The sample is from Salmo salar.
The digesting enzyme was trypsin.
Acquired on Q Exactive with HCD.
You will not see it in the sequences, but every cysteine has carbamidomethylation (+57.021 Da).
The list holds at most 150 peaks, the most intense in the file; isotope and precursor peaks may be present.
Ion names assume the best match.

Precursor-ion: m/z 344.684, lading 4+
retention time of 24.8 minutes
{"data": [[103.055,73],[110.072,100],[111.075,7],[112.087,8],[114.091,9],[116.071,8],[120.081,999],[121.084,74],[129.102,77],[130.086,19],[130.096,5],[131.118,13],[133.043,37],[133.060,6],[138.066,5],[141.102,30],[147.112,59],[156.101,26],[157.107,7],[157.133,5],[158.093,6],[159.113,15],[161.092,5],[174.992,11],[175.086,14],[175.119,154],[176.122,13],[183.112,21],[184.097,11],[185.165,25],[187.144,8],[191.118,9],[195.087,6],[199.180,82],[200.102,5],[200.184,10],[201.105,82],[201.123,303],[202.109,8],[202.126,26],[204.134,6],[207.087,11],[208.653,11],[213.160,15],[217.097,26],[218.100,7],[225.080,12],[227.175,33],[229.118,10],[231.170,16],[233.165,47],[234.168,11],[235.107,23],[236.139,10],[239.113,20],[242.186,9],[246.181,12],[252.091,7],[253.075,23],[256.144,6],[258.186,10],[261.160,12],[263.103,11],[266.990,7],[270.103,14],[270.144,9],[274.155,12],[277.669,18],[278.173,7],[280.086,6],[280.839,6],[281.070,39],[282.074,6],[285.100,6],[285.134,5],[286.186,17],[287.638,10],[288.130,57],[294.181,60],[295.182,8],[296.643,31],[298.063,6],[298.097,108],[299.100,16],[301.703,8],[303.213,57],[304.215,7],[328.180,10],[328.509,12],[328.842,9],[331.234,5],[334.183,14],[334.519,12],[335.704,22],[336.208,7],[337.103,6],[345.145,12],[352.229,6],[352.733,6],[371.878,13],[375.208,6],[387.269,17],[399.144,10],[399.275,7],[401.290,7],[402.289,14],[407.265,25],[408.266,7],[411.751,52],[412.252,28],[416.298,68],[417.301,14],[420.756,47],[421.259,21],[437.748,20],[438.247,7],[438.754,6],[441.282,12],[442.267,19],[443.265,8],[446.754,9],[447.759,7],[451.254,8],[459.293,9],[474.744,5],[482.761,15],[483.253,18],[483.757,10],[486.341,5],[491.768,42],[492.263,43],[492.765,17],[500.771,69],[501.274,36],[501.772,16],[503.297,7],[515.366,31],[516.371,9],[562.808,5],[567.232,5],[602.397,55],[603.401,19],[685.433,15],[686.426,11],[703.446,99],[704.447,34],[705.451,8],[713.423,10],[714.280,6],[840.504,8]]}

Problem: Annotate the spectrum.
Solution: imm. H (110.072); imm. H 13C (111.075); imm. R-NH3 (112.087); imm. F (120.081); imm. F 13C (121.084); imm. C(cam) (133.043); y1-H2O (157.107); y1-NH3 (158.093); y1 (175.119); y1 13C (176.122); internal VL-CO (185.165); internal DI-CO (201.123); internal DI-CO 13C (202.126); y3^2 (208.653); internal VL (213.160); internal DI (229.118); a2 (235.107); internal HT (239.113); internal LK (242.186); y4^2 (258.186); b2 (263.103); internal CH-CO (270.103); y7^3 (280.839); y2-NH3 (286.186); internal CH (298.097); internal CH 13C (299.100); y5^2 (301.703); y2 (303.213); y2 13C (304.215); y8^3 (334.183); y8^3 13C (334.519); y6^2 (352.229); y9^3 (371.878); internal CHT (399.144); y3-NH3 (399.275); y7-H2O^2 (411.751); y7-H2O^2 13C (412.252); y3 (416.298); y3 13C (417.301); y7^2 (420.756); y7^2 13C (421.259); y8-H2O^2 (491.768); y8-NH3^2 (492.263); y8-NH3^2 13C (492.765); y8^2 (500.771); y8^2 13C (501.274); y8^2 13C2 (501.772); y4 (515.366); y4 13C (516.371); y5 (602.397); y5 13C (603.401); y6-H2O (685.433); y6-NH3 (686.426); y6 (703.446); y6 13C (704.447); y6 13C2 (705.451); y7 (840.504)

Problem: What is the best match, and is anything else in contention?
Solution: FDICHTSVLKR
P(correct): 99%